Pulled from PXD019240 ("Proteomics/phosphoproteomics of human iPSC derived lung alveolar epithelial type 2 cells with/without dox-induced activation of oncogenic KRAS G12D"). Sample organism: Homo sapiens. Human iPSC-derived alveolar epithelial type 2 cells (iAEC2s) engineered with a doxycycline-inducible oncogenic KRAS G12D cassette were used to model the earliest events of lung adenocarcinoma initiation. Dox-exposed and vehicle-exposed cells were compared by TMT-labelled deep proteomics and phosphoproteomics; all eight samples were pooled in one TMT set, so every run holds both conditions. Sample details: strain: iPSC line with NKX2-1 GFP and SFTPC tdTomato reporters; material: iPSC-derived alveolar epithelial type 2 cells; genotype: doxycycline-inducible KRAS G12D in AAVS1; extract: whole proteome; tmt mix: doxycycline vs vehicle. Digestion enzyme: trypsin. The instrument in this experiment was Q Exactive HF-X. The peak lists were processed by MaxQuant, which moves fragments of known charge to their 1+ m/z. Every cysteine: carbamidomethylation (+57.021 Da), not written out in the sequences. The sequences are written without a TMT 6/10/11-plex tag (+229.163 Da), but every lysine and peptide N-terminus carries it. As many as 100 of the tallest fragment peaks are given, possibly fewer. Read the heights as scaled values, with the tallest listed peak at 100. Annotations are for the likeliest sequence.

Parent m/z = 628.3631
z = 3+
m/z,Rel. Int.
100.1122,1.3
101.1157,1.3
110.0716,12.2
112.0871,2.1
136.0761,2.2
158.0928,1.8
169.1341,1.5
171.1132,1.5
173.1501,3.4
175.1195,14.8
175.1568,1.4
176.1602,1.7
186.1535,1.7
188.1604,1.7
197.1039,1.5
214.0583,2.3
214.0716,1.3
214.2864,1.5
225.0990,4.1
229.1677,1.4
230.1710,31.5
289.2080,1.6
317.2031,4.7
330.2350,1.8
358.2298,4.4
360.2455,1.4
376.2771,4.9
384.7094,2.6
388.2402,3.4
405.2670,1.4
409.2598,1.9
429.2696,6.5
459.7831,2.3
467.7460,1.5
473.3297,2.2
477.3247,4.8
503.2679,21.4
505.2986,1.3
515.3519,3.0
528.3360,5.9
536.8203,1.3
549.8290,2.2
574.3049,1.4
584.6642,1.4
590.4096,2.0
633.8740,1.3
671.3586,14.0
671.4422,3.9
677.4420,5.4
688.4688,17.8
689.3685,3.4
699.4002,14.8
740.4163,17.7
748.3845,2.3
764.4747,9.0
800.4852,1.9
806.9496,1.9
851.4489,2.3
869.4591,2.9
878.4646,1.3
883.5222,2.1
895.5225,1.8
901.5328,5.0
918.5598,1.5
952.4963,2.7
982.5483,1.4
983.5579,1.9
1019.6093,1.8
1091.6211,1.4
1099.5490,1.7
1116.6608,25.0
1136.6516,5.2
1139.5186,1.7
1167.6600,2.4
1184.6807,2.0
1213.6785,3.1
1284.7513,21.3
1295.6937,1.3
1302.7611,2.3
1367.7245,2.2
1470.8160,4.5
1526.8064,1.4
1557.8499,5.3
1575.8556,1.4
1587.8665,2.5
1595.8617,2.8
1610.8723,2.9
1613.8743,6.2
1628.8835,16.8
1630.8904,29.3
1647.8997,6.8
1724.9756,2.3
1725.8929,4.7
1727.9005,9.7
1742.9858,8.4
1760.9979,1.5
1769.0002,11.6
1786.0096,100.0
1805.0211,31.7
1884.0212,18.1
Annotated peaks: immonium H at 110.0716 | tag ion at 230.1710 | a2 at 330.2350 | b2 at 358.2298 | y1 at 376.2771 | b3 at 429.2696 | y2 at 477.3247 | b4 at 528.3360 | y3 at 590.4096 | y4 at 677.4420 | b6 at 699.4002 | y5 at 764.4747 | y6-H2O at 883.5222 | b8 at 895.5225 | y6 at 901.5328 | b9 at 982.5483 | y9-NH3 at 1167.6600 | y9 at 1184.6807
Best candidate: GAAVNGPVSHSSLTK 90%
PTMs: only the fixed ones; Calculated mass: 1882.0678 Da; Mass error: -0.2 ppm; Explained intensity: 19%; Cleavages seen: 11 of 14; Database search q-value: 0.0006; Source protein: Zinc finger protein 644 (ZNF644, Q9H582); Position in protein: 113-127; Protein's organism: Homo sapiens; Measured neutral mass: 1882.067 Da